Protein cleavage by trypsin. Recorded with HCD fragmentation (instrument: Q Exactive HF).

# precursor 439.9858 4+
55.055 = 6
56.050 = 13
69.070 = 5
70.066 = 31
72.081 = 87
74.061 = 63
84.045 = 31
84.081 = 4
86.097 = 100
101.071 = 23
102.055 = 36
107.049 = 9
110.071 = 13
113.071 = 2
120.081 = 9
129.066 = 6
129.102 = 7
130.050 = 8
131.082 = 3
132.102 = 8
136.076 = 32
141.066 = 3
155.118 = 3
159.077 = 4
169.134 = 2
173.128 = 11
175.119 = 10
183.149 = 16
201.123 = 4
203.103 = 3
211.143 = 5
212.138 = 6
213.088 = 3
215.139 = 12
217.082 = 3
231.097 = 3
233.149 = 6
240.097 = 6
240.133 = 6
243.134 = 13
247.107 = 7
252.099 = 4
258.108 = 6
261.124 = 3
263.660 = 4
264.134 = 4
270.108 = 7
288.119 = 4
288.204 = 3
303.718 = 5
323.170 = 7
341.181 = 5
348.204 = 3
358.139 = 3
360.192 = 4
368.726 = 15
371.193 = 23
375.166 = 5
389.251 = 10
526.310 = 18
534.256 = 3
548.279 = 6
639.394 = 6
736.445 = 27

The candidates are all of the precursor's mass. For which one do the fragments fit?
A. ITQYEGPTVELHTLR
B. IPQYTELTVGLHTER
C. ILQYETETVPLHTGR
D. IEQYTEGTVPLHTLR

D (IEQYTEGTVPLHTLR). The number of matched b and y ions is 7 for A, 2 for B, 1 for C and 11 for D.

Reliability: 99%
Matched peaks:
ion	m/z
y1	175.119
y2	288.204
y3	389.251
y4	526.310
y4^2	263.660
y5	639.394
y6	736.445
y6^2	368.726
b2	243.134
b3	371.193
b4	534.256
a2	215.139
internal GT-28	131.082
internal GT-18	141.066
internal GT	159.077
internal TV-28	173.128
internal PL-28	183.149
internal TV	201.123
internal TE-28	203.103
internal PL	211.143
internal TE-18	213.088
internal TE	231.097
internal EQ-18	240.097
internal EQ	258.108
internal TEG-18	270.108
internal TEG	288.119
internal PLH	348.204
imm(P)	70.066
imm(V)	72.081
imm(T)	74.061
imm(E-18)	84.045
imm(L/I)	86.097
imm(Q)	101.071
imm(E)	102.055
imm(H)	110.071
imm(Y)	136.076